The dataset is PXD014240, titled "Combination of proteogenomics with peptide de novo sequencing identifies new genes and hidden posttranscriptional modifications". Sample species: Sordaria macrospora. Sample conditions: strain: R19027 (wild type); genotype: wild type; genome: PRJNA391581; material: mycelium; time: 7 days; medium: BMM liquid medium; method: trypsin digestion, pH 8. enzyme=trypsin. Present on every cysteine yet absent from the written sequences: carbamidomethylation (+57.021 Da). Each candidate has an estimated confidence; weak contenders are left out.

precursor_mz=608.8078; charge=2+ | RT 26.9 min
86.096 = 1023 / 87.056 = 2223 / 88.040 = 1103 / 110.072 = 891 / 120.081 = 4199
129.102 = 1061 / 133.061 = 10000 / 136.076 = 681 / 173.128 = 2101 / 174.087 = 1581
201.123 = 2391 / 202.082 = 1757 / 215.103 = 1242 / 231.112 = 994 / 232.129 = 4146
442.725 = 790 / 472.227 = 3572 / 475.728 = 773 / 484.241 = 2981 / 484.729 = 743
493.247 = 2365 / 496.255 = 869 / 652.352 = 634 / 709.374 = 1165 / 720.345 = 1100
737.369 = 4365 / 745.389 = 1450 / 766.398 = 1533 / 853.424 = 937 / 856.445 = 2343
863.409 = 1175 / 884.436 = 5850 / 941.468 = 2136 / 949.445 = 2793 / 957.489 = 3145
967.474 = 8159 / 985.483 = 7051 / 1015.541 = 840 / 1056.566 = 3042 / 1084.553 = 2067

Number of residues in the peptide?
Residues: 11.

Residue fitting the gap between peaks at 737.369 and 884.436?
The gap is 147.067, which matches phenylalanine (F), residue mass 147.068.

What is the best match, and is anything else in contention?
NSNRPPAFTVN (firm)

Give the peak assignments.
m/z 87.056: a1
m/z 120.081: imm(F)
m/z 133.061: y1
m/z 173.128: internal TV-CO
m/z 174.087: a2
m/z 201.123: internal TV
m/z 202.082: b2
m/z 215.103: y2-NH3
m/z 232.129: y2
m/z 442.725: b8++
m/z 472.227: b4
m/z 484.241: b9-H2O++
m/z 484.729: b9-NH3++
m/z 493.247: b9++
m/z 709.374: a7
m/z 720.345: b7-NH3
m/z 737.369: b7
m/z 745.389: y7
m/z 856.445: a8
m/z 884.436: b8
m/z 957.489: a9
m/z 967.474: b9-H2O
m/z 985.483: b9
m/z 1015.541: y9
m/z 1056.566: a10
m/z 1084.553: b10

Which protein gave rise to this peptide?
SKT5 protein (SMACR_03533, A0A8S9A2K7), residues 542 to 552.